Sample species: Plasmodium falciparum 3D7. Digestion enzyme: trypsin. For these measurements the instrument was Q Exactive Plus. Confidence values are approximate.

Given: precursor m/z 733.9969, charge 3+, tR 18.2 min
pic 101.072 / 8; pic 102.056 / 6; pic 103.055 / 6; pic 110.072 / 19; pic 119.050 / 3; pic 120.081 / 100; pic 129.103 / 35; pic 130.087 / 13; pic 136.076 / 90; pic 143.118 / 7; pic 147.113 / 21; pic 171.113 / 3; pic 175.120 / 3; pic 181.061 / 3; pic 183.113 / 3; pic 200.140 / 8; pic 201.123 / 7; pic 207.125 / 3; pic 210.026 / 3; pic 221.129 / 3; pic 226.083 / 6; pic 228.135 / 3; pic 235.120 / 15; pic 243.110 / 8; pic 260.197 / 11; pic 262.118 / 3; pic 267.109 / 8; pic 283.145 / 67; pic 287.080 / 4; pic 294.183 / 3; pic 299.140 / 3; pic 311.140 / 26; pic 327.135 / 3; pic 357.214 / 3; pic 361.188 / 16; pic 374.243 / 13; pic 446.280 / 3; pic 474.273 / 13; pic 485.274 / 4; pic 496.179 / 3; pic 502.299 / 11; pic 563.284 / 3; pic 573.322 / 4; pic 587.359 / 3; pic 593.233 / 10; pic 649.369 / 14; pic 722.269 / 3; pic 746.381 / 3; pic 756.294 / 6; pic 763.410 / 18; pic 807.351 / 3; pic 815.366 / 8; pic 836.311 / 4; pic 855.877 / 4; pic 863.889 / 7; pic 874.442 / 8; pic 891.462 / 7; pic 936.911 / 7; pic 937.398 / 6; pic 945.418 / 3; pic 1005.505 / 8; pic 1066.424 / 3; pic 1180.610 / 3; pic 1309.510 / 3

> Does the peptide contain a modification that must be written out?
No.

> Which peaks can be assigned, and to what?
ion	m/z
y1 +K	147.113
y2 +L	260.197
y3 +N	374.243
y4 +Q	502.299
y5 +F	649.369
y6 +N	763.410
y7 +Q	891.462
y8 +N	1005.505
y13++	815.366
y14++ +P	863.889
y15++ +Y	945.418
b2 +FY	311.140
b8	1066.424
b10 +EN	1309.510
y1-H2O	129.103
y1-NH3	130.087
y3-NH3	357.214
y4-NH3	485.274
y6-NH3	746.381
y7-NH3	874.442
y15-NH3++	936.911
a2	283.145
NL-CO internal	200.140
PH-CO internal	207.125
NL internal	228.135
PH internal	235.120
NQ internal	243.110
NF internal	262.118
HE internal	267.109
YY-CO internal	299.140
YY internal	327.135
HEND internal	496.179
PHEND internal	593.233
PHENDE internal	722.269
Imm-Q	101.072
Imm-E	102.056
Imm-H	110.072
Imm-F	120.081
Imm-Y	136.076

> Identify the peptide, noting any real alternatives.
FYYPHENDENQNFQNLK
Estimated confidence: 99%

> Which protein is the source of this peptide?
FACT complex subunit SSRP1 (PF3D7_1441400, Q8IL56), residues 181 to 197.

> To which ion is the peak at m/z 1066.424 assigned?
The peak at m/z 1066.424 is the ion b8, which here means the first 8 residues (FYYPHEND), charge 1+.